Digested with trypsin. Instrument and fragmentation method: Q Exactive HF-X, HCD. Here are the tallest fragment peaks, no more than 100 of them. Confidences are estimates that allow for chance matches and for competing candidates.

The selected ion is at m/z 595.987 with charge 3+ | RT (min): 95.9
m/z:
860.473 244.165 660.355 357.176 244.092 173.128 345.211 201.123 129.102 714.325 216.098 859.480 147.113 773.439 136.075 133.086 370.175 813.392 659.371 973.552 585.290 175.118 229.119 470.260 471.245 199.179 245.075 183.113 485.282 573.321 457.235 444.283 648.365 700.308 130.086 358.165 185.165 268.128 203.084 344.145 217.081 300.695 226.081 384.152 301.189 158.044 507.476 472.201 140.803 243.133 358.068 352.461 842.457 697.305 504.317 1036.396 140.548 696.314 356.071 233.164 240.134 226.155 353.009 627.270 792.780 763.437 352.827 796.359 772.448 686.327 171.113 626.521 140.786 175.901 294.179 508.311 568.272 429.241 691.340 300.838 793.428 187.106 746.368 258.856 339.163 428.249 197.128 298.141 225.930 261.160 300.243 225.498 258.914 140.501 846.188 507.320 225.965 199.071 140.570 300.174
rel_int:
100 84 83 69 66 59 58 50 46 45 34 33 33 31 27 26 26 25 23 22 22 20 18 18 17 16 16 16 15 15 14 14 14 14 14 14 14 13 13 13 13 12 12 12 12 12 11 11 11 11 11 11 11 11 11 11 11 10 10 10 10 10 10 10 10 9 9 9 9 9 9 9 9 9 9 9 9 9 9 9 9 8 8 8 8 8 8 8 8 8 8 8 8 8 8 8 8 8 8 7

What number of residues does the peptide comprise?
16 amino acid residues.

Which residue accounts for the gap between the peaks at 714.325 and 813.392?
Between the peaks lies a gap of 99.067, matching valine (V), for which the residue mass is 99.068.

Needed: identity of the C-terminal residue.
Lysine [K].

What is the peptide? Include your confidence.
NEILDEVISLSQ[+0.9840]VTPK, firm

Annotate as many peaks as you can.
147.113 = y1 +K; 244.165 = y2 +P; 345.211 = y3 +T; 444.283 = y4 +V; 573.321 = y5 +Q[+0.9840]; 660.355 = y6 +S; 773.439 = y7 +L; 860.473 = y8 +S; 973.552 = y9 +I; 244.092 = b2 +NE; 357.176 = b3 +I; 470.260 = b4 +L; 585.290 = b5 +D; 714.325 = b6 +E; 813.392 = b7 +V; 129.102 = y1-H2O; 130.086 = y1-NH3; 226.155 = y2-H2O; 842.457 = y8-H2O; 226.081 = b2-H2O; 339.163 = b3-H2O; 696.314 = b6-H2O; 697.305 = b6-NH3; 216.098 = a2; 173.128 = internal IS-CO; 183.113 = internal IS-H2O; 199.071 = internal SQ[+0.9840]-H2O; 201.123 = internal IS; 217.081 = internal SQ[+0.9840]; 229.119 = internal LD; 243.133 = internal EI; 245.075 = internal DE; 344.145 = internal DEV; 471.245 = internal EILD

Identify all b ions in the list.
b2, b3, b4, b5, b6 and b7.

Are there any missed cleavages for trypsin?
Zero.

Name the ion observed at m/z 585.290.
m/z 585.290 represents b5, namely the first 5 residues (NEILD), charge 1+.